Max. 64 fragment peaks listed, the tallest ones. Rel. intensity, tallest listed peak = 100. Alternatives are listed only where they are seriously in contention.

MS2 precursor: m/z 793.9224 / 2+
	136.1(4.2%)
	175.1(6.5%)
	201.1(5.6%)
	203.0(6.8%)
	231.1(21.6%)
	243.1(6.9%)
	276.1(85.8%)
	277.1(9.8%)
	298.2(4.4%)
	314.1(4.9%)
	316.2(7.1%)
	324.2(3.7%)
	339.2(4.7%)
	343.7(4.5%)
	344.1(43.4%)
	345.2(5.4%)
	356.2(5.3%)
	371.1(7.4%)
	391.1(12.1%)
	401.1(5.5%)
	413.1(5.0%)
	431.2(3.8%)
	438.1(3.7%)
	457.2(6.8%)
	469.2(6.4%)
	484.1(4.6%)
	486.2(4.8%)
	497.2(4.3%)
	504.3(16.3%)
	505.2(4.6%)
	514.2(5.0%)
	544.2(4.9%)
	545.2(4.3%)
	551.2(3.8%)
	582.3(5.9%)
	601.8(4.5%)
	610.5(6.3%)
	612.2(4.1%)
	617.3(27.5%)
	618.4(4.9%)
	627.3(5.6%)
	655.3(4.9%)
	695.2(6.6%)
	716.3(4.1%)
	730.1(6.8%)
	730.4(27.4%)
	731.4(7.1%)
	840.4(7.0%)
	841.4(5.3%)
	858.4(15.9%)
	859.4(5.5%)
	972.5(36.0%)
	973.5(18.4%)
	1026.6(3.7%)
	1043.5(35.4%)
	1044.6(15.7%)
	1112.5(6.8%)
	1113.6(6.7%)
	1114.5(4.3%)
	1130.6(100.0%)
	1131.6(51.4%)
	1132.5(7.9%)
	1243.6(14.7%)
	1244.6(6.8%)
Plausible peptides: {"DDLLSANQIILDTR": 0.99}
Calculated mass: 1585.8312 Da
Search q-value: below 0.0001
Protein's organism: Trichodesmium erythraeum
Residues the ladder does not order: none
Peak labels: 1130.6 is y10 | 276.1 is y2 | 1131.6 is y10 iso1 | 344.1 is b3 | 972.5 is y8 | 1043.5 is y9 | 617.3 is y5 | 730.4 is y6 | 231.1 is b2 | 973.5 is y8 iso1 | 504.3 is y4 | 858.4 is y7 | 1044.6 is y9 iso1 | 1243.6 is y11 | 391.1 is y3 | 316.2 is a3 | 731.4 is y6 iso1 | 1112.5 is y10-H2O | 203.0 is a2 | 1244.6 is y11 iso1 | 457.2 is b4 | 175.1 is y1 | 859.4 is y7 iso1 | 544.2 is b5 | 618.4 is y5 iso1 | 486.2 is y4-H2O | 505.2 is y4 iso1 | 1026.6 is y9-NH3

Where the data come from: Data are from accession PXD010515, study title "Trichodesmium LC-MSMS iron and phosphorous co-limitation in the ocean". Species: Trichodesmium erythraeum IMS101. Experimental condition: strain: IMS101. The digestion used trypsin. Acquisition instrument: Orbitrap Fusion. Low-resolution MS/MS; allow 0.5 m/z on fragment masses.